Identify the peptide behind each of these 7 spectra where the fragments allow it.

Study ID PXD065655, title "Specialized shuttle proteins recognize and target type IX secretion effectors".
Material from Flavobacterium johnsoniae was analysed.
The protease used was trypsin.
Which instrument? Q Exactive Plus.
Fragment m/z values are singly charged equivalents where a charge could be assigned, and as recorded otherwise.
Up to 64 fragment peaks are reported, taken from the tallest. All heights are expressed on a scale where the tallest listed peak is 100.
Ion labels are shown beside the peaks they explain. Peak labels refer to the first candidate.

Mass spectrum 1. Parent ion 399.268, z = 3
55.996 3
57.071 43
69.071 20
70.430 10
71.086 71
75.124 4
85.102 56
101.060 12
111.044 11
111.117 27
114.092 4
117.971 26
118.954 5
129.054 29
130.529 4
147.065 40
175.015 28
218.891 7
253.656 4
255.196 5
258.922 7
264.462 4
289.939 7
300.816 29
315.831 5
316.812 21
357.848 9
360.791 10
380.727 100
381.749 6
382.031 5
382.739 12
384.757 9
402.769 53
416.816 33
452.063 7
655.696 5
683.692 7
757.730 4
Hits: unknown

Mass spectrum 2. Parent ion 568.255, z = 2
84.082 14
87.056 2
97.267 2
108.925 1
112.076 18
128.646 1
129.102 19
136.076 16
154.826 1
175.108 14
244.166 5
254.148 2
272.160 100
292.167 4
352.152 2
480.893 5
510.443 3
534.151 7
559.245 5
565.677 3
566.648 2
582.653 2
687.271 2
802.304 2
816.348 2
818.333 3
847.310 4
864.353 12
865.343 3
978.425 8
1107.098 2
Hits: no confident match

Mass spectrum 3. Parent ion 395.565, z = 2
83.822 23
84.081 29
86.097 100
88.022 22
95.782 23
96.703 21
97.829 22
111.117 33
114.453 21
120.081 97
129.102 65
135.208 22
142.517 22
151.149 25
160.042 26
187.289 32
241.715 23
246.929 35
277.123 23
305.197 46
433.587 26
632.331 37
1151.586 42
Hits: none found

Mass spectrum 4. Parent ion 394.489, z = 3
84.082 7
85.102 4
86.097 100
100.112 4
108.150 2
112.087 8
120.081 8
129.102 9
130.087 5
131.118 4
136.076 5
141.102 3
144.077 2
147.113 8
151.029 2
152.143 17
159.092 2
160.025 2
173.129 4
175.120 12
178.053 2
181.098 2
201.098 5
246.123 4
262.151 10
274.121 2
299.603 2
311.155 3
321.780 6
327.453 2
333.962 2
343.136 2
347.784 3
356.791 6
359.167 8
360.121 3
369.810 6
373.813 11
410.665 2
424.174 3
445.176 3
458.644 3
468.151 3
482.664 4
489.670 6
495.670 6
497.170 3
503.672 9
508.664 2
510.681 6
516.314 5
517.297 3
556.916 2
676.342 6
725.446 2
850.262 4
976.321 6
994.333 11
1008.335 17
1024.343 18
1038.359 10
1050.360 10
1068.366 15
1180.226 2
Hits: no reliable match

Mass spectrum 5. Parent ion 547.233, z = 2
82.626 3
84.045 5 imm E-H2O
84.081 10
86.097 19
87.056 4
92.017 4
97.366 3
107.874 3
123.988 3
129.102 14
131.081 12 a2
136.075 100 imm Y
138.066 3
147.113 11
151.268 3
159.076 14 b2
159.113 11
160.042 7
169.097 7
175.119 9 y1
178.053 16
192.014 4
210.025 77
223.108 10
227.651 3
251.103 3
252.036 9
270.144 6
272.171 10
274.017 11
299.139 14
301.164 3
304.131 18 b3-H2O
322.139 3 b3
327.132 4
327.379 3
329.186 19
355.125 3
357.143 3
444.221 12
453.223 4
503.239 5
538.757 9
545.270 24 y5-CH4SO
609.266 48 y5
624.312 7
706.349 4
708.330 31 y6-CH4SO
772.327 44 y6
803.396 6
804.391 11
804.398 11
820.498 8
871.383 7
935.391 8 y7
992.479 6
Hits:
  ASYYSM(+15.99)EAR - weak

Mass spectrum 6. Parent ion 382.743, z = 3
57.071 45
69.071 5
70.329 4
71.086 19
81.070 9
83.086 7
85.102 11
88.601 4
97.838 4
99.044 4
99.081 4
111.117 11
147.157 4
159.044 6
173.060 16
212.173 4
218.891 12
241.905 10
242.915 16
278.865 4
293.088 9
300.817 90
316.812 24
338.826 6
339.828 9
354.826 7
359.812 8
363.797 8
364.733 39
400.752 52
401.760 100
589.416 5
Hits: unassigned

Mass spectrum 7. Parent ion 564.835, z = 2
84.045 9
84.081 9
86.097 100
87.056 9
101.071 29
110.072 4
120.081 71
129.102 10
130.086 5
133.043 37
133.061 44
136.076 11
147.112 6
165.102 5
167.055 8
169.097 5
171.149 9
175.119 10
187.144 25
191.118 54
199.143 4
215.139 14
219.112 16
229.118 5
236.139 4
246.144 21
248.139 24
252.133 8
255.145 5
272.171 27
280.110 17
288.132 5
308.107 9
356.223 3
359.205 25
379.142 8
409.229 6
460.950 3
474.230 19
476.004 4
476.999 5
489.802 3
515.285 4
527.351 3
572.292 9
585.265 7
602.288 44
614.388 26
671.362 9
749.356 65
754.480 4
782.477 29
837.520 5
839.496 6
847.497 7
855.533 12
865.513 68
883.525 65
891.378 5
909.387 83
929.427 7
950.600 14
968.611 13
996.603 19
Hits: not identified